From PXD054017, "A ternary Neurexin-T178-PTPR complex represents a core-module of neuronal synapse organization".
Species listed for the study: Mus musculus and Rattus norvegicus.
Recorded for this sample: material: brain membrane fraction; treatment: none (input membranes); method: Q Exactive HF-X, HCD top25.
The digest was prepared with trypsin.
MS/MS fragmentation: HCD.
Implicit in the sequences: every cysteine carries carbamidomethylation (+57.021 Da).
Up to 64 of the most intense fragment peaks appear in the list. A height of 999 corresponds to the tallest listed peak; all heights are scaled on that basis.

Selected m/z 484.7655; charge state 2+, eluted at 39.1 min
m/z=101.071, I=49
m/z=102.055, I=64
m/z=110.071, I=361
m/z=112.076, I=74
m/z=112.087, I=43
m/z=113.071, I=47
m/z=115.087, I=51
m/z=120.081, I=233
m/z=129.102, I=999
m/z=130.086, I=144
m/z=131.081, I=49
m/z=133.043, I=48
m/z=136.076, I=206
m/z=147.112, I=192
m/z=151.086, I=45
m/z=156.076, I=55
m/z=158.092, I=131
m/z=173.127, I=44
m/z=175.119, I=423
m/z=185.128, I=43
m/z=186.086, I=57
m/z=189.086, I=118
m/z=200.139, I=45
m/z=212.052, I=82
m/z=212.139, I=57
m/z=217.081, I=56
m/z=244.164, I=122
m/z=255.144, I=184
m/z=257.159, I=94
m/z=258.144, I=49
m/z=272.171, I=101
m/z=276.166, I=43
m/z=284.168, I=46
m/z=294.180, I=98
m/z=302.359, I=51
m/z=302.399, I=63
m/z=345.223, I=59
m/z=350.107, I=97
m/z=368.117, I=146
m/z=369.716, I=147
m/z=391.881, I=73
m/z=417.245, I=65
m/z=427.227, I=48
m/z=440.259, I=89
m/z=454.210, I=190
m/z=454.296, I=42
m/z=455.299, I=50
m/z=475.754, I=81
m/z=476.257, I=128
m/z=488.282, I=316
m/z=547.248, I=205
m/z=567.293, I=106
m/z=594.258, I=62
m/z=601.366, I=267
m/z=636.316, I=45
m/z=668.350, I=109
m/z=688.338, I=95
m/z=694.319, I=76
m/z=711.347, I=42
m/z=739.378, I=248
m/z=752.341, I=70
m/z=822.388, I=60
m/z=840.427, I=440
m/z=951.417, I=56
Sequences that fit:
1) KTATLCFK - firm, 99%
PTMs: only the fixed ones
Formula: C43H73N11O12S
Calculated mass: 967.5161 Da
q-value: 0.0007
Measured neutral mass: 967.516 Da
Matched peaks: 147.112 [y1] | 294.180 [y2] | 454.210 [y3] | 567.293 [y4] | 739.378 [y6] | 840.427 [y7] | 129.102 [y1-H2O] | 130.086 [y1-NH3] | 276.166 [y2-H2O] | 212.139 [b2-H2O] | 475.754 [prec-H2O 2+] | 120.081 [imm. F] | 133.043 [imm. C(cam)]